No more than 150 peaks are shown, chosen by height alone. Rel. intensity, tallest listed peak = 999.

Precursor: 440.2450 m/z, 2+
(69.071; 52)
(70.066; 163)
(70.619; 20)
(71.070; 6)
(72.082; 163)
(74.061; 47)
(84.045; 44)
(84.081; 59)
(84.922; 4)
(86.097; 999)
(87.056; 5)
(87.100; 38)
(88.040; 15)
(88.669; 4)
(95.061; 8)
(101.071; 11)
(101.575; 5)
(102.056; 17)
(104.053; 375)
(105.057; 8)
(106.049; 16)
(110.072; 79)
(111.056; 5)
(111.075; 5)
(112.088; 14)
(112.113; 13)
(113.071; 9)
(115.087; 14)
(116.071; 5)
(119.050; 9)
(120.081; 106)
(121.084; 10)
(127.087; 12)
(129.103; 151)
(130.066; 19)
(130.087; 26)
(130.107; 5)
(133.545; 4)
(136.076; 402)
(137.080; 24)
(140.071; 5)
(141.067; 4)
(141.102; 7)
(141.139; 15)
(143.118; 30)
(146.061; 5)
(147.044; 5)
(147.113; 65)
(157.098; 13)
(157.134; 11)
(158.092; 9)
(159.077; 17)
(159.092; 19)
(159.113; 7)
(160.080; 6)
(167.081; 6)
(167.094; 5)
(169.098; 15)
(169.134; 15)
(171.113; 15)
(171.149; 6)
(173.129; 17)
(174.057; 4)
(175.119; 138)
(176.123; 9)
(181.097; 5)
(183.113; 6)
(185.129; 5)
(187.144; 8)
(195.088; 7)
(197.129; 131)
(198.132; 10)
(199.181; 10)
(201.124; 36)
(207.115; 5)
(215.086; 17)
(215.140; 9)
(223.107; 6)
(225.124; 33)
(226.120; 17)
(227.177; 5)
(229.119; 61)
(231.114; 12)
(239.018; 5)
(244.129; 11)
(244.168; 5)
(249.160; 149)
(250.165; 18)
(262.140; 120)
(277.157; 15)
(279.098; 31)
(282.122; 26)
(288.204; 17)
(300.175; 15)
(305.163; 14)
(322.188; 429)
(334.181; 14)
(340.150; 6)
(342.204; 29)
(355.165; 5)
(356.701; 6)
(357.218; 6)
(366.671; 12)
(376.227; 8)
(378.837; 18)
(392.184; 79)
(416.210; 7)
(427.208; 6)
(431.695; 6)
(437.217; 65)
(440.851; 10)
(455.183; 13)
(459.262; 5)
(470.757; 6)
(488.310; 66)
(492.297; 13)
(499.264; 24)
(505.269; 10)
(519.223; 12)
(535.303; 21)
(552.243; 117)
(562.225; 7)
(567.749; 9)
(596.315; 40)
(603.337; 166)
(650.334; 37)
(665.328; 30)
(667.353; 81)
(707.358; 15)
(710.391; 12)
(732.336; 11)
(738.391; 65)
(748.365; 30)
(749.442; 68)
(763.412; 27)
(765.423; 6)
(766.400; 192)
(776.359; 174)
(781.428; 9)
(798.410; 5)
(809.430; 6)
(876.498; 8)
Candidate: IYDLLDK (95%)
Modifications: none | Elemental formula: C41H66N8O13 | Calculated monoisotopic mass: 878.4749 Da | Precursor error: +0.6 ppm | Bonds covered: 6 of 6
Assigned peaks: 147.113 y(1), 262.140 y(2), 488.310 y(4), 603.337 y(5), 766.400 y(6), 277.157 b(2), 392.184 b(3), 505.269 b(4), 129.103 y(1)-H2O, 130.087 y(1)-NH3, 244.129 y(2)-H2O, 357.218 y(3)-H2O, 249.160 a(2), 342.204 int DLL, 84.081 Imm-K-NH3, 86.097 Imm-L/I, 88.040 Imm-D, 136.076 Imm-Y, 87.100 Imm-L/I M+1, 130.107 y(1)-H2O M+1, 137.080 Imm-Y M+1, 250.165 a(2) M+1

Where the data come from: Sample from Enterobacter cloacae. Proteolytic enzyme: trypsin. Instrument = Q Exactive Plus. Fragment peaks have been charge-reduced to 1+ wherever their charge could be determined.